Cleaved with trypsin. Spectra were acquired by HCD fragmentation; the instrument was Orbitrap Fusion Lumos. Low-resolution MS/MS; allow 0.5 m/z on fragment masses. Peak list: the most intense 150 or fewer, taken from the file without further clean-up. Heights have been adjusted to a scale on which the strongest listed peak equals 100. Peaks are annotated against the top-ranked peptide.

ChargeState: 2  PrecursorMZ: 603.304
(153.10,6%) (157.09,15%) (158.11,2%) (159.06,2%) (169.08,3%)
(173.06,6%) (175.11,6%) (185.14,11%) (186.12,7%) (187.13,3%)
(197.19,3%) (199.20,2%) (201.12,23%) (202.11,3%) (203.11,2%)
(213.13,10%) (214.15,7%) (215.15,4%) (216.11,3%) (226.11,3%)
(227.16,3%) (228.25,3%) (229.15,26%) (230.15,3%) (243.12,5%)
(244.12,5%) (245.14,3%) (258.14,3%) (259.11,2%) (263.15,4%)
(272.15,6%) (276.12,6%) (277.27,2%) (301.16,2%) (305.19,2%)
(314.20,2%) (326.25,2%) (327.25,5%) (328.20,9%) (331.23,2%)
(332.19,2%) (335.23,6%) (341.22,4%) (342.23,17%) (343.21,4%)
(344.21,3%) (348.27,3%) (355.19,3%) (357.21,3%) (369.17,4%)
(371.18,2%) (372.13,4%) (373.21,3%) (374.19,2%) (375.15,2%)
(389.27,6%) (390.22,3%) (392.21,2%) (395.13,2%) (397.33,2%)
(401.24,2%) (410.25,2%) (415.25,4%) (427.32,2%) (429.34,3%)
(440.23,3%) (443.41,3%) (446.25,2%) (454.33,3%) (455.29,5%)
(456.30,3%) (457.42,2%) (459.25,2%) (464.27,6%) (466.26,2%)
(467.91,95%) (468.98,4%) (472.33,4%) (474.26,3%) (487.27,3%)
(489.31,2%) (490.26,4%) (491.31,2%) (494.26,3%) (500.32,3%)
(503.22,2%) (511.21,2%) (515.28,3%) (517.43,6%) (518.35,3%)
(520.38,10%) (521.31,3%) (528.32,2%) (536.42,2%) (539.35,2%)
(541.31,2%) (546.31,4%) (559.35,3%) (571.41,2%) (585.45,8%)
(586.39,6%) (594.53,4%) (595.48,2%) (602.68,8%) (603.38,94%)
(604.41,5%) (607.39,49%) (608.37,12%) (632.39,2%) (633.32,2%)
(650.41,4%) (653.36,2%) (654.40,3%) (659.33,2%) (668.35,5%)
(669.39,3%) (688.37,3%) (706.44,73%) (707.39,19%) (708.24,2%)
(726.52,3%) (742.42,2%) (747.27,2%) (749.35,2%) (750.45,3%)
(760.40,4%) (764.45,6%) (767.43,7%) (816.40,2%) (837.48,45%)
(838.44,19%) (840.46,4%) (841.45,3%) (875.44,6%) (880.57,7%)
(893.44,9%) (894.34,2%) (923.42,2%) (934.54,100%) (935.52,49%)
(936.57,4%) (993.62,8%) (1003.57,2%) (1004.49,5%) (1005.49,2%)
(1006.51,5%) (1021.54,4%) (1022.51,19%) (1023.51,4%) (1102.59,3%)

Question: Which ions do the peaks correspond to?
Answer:
m/z 175.11: y1
m/z 276.12: y2
m/z 389.27: y3
m/z 520.38: y4
m/z 607.39: y5
m/z 706.44: y6
m/z 837.48: y7
m/z 934.54: y8
m/z 467.91: y8++
m/z 173.06: b2
m/z 272.15: b3
m/z 369.17: b4
m/z 500.32: b5
m/z 157.09: y1-H2O
m/z 668.35: b7-H2O
m/z 341.22: a4
m/z 521.31: y4 M+1
m/z 608.37: y5 M+1
m/z 669.39: b7-H2O M+1
m/z 707.39: y6 M+1
m/z 838.44: y7 M+1
m/z 935.52: y8 M+1

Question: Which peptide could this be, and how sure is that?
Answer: GDVPMVSMITR (confidence 0.99)

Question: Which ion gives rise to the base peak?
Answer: m/z 934.54 is due to y8, that is, the last 8 residues (PMVSMITR), charge 1+.